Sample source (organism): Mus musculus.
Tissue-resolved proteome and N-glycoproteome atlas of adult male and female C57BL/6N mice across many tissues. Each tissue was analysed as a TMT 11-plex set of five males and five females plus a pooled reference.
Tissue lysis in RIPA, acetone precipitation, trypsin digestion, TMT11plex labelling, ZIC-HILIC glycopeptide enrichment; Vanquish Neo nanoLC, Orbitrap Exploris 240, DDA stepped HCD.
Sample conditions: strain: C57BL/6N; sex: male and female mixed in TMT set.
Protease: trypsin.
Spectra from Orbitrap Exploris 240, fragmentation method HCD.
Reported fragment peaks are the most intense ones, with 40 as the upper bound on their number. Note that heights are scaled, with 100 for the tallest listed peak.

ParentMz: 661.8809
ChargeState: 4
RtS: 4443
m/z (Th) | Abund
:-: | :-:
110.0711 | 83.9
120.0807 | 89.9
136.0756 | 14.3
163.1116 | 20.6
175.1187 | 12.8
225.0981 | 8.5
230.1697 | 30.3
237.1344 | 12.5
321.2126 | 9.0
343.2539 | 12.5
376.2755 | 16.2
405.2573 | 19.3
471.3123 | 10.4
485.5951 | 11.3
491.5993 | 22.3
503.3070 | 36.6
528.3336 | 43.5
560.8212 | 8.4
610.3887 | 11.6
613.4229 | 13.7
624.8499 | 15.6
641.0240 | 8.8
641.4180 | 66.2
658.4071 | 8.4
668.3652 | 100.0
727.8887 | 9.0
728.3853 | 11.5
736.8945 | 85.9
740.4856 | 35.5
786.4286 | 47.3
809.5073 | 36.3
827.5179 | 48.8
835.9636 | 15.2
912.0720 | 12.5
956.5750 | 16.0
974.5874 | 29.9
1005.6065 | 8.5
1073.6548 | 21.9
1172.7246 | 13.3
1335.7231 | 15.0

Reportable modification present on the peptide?
The answer is yes: a TMT 6/10/11-plex tag on the N-terminus and a TMT 6/10/11-plex tag on K18.

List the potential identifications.
[TMT6plex]-LQGLVSFVVHSQDQIMTK[TMT6plex]R
Probability: 99%
Runners-up: none

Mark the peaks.
y9^2 668.3652, immonium F 120.0807, y10^2 736.8945, immonium H 110.0711, b4 641.4180, b6 827.5179, y11^2 786.4286, b3 528.3336, y6^2 503.3070, b6-H2O 809.5073, b5 740.4856, whole tag 230.1697, b7 974.5874, y10^3 491.5993, b8 1073.6548, b7-H2O 956.5750, y8^2 624.8499, y12^2 835.9636, y9 1335.7231, a4 613.4229, b9 1172.7246, y1 175.1187, int. VH 237.1344, b1 343.2539, y10-NH3^2 728.3853, b2 471.3123, y10-H2O^2 727.8887, y6 1005.6065, int. HS 225.0981, y7^2 560.8212

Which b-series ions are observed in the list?
b1, b2, b3, b4, b5, b6, b7, b8 and b9.